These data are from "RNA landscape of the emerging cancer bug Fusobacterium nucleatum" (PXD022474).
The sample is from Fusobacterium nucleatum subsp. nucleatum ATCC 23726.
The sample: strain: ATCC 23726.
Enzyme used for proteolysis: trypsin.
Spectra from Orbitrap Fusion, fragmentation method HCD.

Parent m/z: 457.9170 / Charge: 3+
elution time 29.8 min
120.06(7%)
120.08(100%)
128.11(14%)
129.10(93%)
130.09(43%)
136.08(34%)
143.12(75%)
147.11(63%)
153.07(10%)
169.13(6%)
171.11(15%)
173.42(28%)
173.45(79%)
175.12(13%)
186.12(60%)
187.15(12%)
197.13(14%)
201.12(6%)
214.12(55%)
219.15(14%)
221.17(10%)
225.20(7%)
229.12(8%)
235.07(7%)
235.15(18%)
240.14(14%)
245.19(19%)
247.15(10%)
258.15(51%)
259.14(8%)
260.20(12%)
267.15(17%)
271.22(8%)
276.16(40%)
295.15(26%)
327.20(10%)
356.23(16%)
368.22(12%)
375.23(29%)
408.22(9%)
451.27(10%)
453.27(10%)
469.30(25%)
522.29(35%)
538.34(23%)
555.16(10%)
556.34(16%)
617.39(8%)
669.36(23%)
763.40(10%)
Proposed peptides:
1. GLKGISM[Oxidation]FFVEK	99%
Elemental formula: C64H102N14O17S
Monoisotopic mass: 1370.7268 Da
Precursor error: +1.7 ppm
Explained intensity: 62%
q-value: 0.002
Species: Fusobacterium nucleatum
Precursor neutral mass: 1370.729 Da
Marked peaks: 120.08 = imm. F, 129.10 = y1-H2O, 130.09 = y1-NH3, 143.12 = a2, 147.11 = y1, 171.11 = b2, 186.12 = int(KG), 201.12 = int(IS), 229.12 = int(VE), 258.15 = y2-H2O, 267.15 = int(FF-CO), 271.22 = a3, 276.16 = y2, 295.15 = int(FF), 356.23 = b4, 375.23 = y3, 469.30 = b5, 522.29 = y4, 538.34 = b6-H2O, 556.34 = b6, 669.36 = y5